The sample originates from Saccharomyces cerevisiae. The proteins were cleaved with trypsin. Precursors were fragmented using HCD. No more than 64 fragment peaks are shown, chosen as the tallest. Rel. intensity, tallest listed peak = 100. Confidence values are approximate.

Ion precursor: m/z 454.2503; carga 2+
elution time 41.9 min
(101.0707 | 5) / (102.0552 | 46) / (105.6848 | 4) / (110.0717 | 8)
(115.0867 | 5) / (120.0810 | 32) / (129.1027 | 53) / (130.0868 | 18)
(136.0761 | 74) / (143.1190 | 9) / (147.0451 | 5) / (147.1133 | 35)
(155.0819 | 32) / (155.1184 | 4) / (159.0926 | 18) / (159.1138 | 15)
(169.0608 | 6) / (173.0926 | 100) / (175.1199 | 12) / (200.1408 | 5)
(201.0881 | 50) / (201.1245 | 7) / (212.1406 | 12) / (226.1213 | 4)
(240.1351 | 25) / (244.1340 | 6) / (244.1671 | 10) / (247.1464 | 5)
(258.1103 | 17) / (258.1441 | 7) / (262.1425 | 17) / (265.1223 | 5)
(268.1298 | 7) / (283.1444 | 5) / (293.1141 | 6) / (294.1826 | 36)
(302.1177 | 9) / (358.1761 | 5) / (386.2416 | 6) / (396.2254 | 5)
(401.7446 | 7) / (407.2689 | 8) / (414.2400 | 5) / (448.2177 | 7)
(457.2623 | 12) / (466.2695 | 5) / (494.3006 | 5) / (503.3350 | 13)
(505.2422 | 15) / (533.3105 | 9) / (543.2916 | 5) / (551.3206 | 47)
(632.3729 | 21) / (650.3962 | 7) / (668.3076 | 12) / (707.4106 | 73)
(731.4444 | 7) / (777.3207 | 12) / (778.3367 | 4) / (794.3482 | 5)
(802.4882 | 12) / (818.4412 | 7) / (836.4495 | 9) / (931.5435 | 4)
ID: AEGVGSLFK
Match confidence: secure
Modifications: none; Chemical formula: C41H66N10O13; Explained intensity: 59%; Source protein: ADP,ATP carrier protein 2 (PET9, P18239); Observed mass: 906.486 Da; Cleavage: one end was not made by the enzyme; Order not shown by the fragments: none
Matched peaks:
(101.0707 | 5) ? / (102.0552 | 46) imm E / (105.6848 | 4) ? / (110.0717 | 8) ?
(115.0867 | 5) ? / (120.0810 | 32) imm F / (129.1027 | 53) y1-H2O+ / (130.0868 | 18) y1-NH3+
(136.0761 | 74) ? / (143.1190 | 9) ? / (147.0451 | 5) ? / (147.1133 | 35) y1+
(155.0819 | 32) ? / (155.1184 | 4) ? / (159.0926 | 18) ? / (159.1138 | 15) ?
(169.0608 | 6) ? / (173.0926 | 100) a2+ / (175.1199 | 12) ? / (200.1408 | 5) ?
(201.0881 | 50) b2+ / (201.1245 | 7) int(SL) / (212.1406 | 12) ? / (226.1213 | 4) ?
(240.1351 | 25) int(GSL-H2O) / (244.1340 | 6) ? / (244.1671 | 10) ? / (247.1464 | 5) ?
(258.1103 | 17) b3+ / (258.1441 | 7) int(GSL) / (262.1425 | 17) ? / (265.1223 | 5) ?
(268.1298 | 7) ? / (283.1444 | 5) ? / (293.1141 | 6) ? / (294.1826 | 36) y2+
(302.1177 | 9) ? / (358.1761 | 5) ? / (386.2416 | 6) ? / (396.2254 | 5) ?
(401.7446 | 7) ? / (407.2689 | 8) y3+ / (414.2400 | 5) ? / (448.2177 | 7) ?
(457.2623 | 12) ? / (466.2695 | 5) ? / (494.3006 | 5) y4+ / (503.3350 | 13) ?
(505.2422 | 15) ? / (533.3105 | 9) y5-H2O+ / (543.2916 | 5) ? / (551.3206 | 47) y5+
(632.3729 | 21) y6-H2O+ / (650.3962 | 7) y6+ / (668.3076 | 12) ? / (707.4106 | 73) y7+
(731.4444 | 7) ? / (777.3207 | 12) ? / (778.3367 | 4) ? / (794.3482 | 5) ?
(802.4882 | 12) ? / (818.4412 | 7) y8-H2O+ / (836.4495 | 9) y8+ / (931.5435 | 4) ?